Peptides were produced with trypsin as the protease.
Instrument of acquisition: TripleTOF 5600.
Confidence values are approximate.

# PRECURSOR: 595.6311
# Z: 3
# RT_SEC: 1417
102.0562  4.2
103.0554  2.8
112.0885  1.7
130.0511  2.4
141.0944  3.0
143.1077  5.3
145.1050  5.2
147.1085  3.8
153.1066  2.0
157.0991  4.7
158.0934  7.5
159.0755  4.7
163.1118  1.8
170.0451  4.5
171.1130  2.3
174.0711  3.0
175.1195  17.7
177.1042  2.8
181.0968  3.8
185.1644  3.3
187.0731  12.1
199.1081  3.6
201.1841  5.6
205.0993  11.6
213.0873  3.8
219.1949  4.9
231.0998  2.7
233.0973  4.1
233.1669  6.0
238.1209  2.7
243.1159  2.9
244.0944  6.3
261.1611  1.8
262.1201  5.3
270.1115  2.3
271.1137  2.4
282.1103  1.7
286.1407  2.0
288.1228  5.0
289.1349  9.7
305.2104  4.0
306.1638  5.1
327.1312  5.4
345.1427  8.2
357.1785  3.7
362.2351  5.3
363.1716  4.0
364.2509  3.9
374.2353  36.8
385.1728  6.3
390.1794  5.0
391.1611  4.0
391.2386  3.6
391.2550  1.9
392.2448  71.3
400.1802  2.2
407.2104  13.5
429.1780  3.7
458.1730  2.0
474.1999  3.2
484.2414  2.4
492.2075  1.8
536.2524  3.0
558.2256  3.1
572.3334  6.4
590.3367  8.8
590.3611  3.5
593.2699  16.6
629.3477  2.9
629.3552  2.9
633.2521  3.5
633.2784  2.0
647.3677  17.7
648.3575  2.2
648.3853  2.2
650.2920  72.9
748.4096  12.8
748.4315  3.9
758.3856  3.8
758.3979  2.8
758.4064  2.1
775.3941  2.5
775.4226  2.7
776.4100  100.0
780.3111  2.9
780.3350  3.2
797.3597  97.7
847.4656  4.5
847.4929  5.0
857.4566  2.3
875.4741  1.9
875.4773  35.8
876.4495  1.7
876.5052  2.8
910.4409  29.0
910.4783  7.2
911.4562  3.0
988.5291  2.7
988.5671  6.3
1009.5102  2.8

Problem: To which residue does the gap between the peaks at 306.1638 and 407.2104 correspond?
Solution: With a residue mass of 101.0477, threonine (T) matches the gap of 101.0466.

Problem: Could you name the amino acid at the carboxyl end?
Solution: Arginine (R).

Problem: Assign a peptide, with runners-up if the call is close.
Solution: (+304.21)-SPTGEVIFGGETMR - 0.99

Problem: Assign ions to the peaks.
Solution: 776.4100 = b(5); 797.3597 = y(7); 650.2920 = y(6); 392.2448 = b(1); 875.4773 = b(6); 910.4409 = y(8); 175.1195 = y(1); 647.3677 = b(4); 593.2699 = y(5); 407.2104 = y(3); 748.4096 = a(5); 187.0731 = int GE; 205.0993 = int FG; 289.1349 = y(2)-NH3; 590.3367 = b(3); 345.1427 = int GGET; 158.0934 = y(1)-NH3; 572.3334 = b(3)-H2O; 385.1728 = int PTGE; 244.0944 = int GGE; 988.5671 = b(7); 233.1669 = int IF-CO; 262.1201 = int FGG; 306.1638 = y(2); 847.4929 = a(6); 390.1794 = y(3)-NH3; 288.1228 = int TGE; 159.0755 = int TG; 102.0562 = E immonium; 233.0973 = int TM; 391.1611 = int FGGE; 305.2104 = whole tag; 364.2509 = a(1); 213.0873 = int ET-H2O; 181.0968 = int PT-H2O; 199.1081 = int PT; 780.3350 = y(7)-NH3; 536.2524 = y(4); 911.4562 = y(8) M+1; 629.3552 = b(4)-H2O; 1009.5102 = y(9); 177.1042 = int FG-CO; 758.3979 = b(5)-H2O; 231.0998 = int ET; 484.2414 = int PTGEV; 270.1115 = int TGE-H2O; 171.1130 = int PT-CO; 857.4566 = b(6)-H2O; 286.1407 = int GEV; 633.2784 = y(6)-NH3; 261.1611 = int IF; 112.0885 = R-NH3 immonium

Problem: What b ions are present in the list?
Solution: b1, b3, b4, b5, b6 and b7.

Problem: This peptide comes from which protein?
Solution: Photosystem II D2 protein (DS421_19g655850, A0A6B9V8M8), residues 557 to 570; it is shared, with other genes numbering 1.

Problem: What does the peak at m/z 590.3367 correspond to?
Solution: The peak at m/z 590.3367 comes from b(3), that is, the first 3 residues (SPT), charge 1+.

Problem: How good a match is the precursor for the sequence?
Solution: With a calculated m/z of 595.6433, the error comes to -20.5 ppm.